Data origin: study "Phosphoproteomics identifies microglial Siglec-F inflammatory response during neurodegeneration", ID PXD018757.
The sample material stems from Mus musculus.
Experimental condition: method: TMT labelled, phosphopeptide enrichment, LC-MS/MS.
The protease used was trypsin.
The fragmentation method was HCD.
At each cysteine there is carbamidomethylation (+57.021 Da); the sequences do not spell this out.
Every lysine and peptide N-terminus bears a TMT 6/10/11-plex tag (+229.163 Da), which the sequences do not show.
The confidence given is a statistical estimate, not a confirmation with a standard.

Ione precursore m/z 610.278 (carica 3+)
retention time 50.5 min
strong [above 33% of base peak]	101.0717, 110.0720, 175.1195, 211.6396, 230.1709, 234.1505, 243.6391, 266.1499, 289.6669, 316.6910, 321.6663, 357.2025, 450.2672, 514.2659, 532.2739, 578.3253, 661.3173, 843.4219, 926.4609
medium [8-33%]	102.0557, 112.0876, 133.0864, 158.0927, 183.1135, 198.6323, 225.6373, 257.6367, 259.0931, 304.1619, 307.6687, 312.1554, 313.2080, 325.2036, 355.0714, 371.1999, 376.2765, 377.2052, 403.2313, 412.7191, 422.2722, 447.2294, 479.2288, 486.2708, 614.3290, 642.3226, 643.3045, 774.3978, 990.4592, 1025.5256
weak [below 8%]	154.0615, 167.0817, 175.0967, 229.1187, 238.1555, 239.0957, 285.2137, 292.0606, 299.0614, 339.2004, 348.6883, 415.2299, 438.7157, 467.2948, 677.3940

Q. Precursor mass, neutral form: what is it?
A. 1827.812 Da, i.e. (m/z − 1.00728) × 3.

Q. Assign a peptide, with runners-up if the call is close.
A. M[Oxidation]HQVM[Oxidation]S[Phospho]IEEVER
ID confidence: 0.99

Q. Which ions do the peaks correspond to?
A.
mz,ion
175.12,y_1+
304.16,y_2+
403.23,y_3+
532.27,y_4+
661.32,y_5+
774.40,y_6+
377.21,b_1+
514.27,b_2+
257.64,b_2++
642.32,b_3+
321.67,b_3++
371.20,b_4++
158.09,y_1-NH3+
643.30,y_5-H2O+
843.42,y_7-H3PO4+
990.46,y_8-H3PO4+
450.27,b_2-CH4SO+
578.33,b_3-CH4SO+
677.39,b_4-CH4SO+
479.23,b_6-H3PO4++
486.27,a_2+
614.33,a_3+
101.07,Q immonium
102.06,E immonium
110.07,H immonium
112.09,R-NH3 immonium
230.17,cleaved tag

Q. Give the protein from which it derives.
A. Charged multivesicular body protein 6 (Chmp6, P0C0A3), residues 114 to 125.

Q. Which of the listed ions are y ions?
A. y1, y2, y3, y4, y5 and y6.